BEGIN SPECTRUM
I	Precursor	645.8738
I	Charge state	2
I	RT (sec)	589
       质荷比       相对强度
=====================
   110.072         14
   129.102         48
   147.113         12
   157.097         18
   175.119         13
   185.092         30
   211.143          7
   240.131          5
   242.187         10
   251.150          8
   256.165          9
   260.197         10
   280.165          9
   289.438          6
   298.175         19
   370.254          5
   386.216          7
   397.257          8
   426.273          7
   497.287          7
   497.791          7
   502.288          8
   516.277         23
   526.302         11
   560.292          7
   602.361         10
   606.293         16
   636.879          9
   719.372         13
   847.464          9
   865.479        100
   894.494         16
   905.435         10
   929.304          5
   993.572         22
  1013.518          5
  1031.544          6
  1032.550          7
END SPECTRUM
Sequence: SPIKPLEEHIK - 0.99
Modifications: none; Formula: C59H99N15O17; Matched intensity: 85%; Cleavages seen: 8 of 10; Residues whose order the peaks leave open: P5-E7
Ions assigned: y1+ (147.113) | y2+ (260.197) | y3+ (397.257) | y4+ (526.302) | y7+ (865.479) | y8+ (993.572) | y8++ (497.287) | y10++ (602.361) | b2+ (185.092) | b3+ (298.175) | b4+ (426.273) | b8+ (894.494) | b9+ (1031.544) | b9++ (516.277) | y1-H2O+ (129.102) | y2-H2O+ (242.187) | y7-H2O+ (847.464) | b3-H2O+ (280.165) | a2+ (157.097) | p-H2O++ (636.879) | int. PI (211.143) | int. HI (251.150) | int. PLEEH (606.293) | int. PLEEHI (719.372) | immonium H (110.072) | y8++ iso1 (497.791) | b9+ iso1 (1032.550)

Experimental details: Sample conditions: organism: unclassified Chromatiaceae bacterium; strain: isolate SS13; material: cells. Enzyme: trypsin. Which instrument? Q Exactive HF.